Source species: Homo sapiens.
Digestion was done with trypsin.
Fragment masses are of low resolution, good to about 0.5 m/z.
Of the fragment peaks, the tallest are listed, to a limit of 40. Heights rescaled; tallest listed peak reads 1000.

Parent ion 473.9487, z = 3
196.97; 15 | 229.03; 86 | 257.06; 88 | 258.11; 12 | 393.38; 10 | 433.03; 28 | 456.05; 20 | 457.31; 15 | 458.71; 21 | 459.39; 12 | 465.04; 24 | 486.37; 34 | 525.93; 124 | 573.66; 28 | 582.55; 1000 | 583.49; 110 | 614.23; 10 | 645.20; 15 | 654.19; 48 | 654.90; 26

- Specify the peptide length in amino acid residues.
  Residue count: 12.

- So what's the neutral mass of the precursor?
  1418.824 Da = 3 × (m/z − 1.00728).

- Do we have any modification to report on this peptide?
  Yes, it carries methylation on E2.

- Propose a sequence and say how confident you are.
    LE[Methyl]LSVHLQPITR: 90%

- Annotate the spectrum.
  y10++ at 582.55, y9++ at 525.93, b2 at 257.06, a2 or b4++ at 229.03, y11++ at 654.19, y4 at 486.37, y7++ at 433.03, b8-H2O++ at 458.71

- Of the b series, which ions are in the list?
  b2.

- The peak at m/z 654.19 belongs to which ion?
  m/z 654.19 represents y11++, namely the last 11 residues (ELSVHLQPITR), charge 2+.